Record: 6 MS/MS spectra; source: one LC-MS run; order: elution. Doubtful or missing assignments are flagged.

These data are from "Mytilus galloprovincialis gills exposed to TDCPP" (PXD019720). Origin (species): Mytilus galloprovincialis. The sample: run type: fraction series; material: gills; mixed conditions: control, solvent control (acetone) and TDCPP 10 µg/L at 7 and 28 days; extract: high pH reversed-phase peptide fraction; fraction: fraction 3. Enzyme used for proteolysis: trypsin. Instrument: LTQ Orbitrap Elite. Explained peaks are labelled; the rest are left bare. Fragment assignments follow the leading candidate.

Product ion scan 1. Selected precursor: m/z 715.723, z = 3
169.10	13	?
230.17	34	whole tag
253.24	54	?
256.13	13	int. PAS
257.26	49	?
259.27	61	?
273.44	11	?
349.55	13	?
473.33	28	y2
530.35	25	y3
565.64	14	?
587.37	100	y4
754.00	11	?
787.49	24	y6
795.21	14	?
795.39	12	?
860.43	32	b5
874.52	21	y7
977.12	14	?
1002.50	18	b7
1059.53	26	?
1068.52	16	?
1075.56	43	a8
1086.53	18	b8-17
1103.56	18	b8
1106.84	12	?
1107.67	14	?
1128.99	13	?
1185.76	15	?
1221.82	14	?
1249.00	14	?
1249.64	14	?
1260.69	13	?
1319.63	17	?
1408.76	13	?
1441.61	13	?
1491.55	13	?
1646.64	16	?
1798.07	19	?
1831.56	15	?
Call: (tmt)-TREEDAATPASSLGGPK(tmt) (high)
Calculated monoisotopic mass: 2144.1479 Da; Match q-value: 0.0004; Precursor neutral mass: 2144.147 Da

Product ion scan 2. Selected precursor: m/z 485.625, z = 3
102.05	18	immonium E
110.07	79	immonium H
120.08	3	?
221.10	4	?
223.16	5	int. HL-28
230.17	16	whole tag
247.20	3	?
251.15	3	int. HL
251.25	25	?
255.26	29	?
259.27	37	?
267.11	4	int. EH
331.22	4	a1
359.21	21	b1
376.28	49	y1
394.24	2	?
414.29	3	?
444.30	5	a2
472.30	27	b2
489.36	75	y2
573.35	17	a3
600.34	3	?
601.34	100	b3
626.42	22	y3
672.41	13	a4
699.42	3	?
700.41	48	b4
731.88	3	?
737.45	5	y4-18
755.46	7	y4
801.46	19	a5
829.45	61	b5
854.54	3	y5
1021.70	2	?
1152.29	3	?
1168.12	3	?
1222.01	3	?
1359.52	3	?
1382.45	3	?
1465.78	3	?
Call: (tmt)-EIEVEHLK(tmt) (high)
Calculated monoisotopic mass: 1453.8546 Da; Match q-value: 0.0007; Precursor neutral mass: 1453.853 Da

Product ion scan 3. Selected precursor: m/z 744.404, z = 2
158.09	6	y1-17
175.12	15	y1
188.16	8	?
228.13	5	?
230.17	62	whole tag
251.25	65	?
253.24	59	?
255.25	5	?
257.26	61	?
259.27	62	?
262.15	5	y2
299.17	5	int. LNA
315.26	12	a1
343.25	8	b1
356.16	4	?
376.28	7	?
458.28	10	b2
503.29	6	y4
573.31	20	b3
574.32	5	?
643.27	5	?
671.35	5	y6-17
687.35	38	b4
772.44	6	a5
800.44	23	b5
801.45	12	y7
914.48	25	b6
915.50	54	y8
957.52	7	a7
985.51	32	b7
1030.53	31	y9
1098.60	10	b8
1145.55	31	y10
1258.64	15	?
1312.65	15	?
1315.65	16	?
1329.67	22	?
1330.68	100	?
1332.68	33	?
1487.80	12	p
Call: (tmt)-IDDNLNAIQSR (high)
Calculated monoisotopic mass: 1486.7943 Da; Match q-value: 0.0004; Precursor neutral mass: 1486.793 Da

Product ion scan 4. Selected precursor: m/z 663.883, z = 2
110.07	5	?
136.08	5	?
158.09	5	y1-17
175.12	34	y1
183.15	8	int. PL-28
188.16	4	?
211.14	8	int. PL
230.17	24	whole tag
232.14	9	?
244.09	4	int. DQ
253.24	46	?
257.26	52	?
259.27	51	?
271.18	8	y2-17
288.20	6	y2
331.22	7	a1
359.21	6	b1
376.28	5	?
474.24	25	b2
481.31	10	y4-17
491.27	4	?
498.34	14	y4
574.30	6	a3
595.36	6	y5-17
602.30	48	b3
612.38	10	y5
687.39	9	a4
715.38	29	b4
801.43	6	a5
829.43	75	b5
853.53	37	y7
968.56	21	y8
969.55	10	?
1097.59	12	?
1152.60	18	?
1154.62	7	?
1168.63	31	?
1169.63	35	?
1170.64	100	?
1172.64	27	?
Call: (tmt)-EDQINPLLR (high)
Calculated monoisotopic mass: 1325.7506 Da; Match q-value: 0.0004; Precursor neutral mass: 1325.751 Da

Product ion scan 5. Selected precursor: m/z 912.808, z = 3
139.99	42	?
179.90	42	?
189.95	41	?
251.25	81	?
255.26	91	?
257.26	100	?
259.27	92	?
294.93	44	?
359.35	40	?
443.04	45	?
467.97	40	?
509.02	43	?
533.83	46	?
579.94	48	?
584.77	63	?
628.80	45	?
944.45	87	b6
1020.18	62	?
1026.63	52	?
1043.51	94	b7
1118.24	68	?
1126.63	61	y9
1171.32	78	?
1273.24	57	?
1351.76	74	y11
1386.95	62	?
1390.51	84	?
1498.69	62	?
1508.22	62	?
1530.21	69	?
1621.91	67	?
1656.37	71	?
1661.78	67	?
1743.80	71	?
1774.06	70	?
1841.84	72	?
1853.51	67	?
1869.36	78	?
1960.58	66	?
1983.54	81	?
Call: (tmt)-EVQDNEVPSSAPQPPDPSSAVK(tmt) (low)
Precursor neutral mass: 2735.402 Da

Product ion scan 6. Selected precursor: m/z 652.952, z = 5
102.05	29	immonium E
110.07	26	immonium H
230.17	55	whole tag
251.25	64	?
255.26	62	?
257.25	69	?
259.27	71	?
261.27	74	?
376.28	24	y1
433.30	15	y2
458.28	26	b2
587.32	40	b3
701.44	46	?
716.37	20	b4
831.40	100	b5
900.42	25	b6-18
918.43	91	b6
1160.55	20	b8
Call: (tmt)-LDEEDSLEQLK(tmt)EHDTDK(tmt)DGK(tmt) (fairly high)
Calculated monoisotopic mass: 3259.7231 Da; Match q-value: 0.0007; Precursor neutral mass: 3259.724 Da